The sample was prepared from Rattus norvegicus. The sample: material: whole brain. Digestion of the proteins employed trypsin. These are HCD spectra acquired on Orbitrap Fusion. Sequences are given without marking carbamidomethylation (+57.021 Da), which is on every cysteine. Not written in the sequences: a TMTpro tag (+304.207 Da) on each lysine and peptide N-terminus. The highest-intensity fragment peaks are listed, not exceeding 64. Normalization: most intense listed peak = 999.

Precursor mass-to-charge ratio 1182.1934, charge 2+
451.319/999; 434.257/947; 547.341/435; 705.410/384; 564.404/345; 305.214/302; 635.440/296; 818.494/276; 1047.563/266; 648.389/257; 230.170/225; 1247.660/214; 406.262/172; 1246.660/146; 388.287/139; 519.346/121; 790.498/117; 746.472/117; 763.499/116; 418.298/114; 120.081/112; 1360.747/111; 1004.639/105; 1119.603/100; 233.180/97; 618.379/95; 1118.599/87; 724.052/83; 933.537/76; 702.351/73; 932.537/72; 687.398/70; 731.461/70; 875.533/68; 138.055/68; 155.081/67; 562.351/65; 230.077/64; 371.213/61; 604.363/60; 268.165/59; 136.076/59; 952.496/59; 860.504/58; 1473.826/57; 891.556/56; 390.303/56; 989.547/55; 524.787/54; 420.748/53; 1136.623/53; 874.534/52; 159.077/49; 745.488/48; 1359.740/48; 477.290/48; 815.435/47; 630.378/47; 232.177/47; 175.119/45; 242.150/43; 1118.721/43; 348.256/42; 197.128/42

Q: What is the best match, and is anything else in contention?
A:
#1 EITGINDAQILQQALK	0.99

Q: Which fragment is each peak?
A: 159.08: internal TG, 230.08: internal ND, 242.15: internal QI, 305.21: tag ion, 406.26: a_1, 434.26: b_1, 451.32: y_1, 519.35: a_2, 547.34: b_2, 564.40: y_2, 630.38: b_3-H2O, 635.44: y_3, 648.39: b_3, 687.40: b_4-H2O, 705.41: b_4, 745.49: y_4-H2O, 746.47: y_4-NH3, 763.50: y_4, 790.50: a_5, 818.49: b_5, 874.53: y_5-NH3, 891.56: y_5, 932.54: b_6, 933.54: b_6 isotope, 1004.64: y_6, 1047.56: b_7, 1118.60: b_8, 1119.60: b_8 isotope, 1246.66: b_9, 1247.66: b_9 isotope, 1359.74: b_10

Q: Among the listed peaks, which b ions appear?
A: b1, b2, b3, b4, b5, b6, b7, b8, b9 and b10.

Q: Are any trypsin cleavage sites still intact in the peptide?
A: None were missed.

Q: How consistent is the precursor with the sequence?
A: Expected m/z 1182.1931; deviation +0.2 ppm.